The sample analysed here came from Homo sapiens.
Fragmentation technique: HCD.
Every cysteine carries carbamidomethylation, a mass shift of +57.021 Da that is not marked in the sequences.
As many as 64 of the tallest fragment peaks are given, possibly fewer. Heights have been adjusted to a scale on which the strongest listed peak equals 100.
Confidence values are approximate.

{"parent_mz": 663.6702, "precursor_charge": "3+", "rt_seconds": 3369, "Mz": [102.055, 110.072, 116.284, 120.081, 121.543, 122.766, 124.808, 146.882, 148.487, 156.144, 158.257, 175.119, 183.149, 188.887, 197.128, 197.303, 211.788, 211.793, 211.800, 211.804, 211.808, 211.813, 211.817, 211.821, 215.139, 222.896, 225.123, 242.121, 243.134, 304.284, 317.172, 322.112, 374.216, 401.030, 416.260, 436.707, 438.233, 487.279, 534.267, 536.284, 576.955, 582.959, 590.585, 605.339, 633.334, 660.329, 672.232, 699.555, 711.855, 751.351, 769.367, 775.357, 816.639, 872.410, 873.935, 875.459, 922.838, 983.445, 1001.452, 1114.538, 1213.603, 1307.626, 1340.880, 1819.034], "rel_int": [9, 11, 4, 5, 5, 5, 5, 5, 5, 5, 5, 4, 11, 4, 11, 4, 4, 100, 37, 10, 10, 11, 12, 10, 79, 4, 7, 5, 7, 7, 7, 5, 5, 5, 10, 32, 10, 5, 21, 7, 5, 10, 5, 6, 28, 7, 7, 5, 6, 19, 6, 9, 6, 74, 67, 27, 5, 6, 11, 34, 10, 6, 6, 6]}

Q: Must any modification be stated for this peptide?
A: None.

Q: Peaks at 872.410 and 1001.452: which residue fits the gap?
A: The interval measures 129.042 and matches glutamate (E), residue mass 129.043.

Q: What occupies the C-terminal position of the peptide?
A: That is arginine (R).

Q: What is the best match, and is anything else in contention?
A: ELPLDAHVLEPDEDLQR 99%

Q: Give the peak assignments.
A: [(215.139, "a2"), (872.410, "y7"), (873.935, "y15++"), (1114.538, "y9"), (436.707, "y7++"), (633.334, "internal-PLDAHV"), (875.459, "b8"), (534.267, "internal-PLDAH"), (110.072, "imm(H)"), (1001.452, "y8"), (582.959, "y15+++"), (1213.603, "y10"), (416.260, "y3"), (438.233, "b8++"), (775.357, "y6"), (102.055, "a1"), (660.329, "y5"), (225.123, "b2-H2O"), (243.134, "b2"), (983.445, "y8-H2O"), (175.119, "y1")]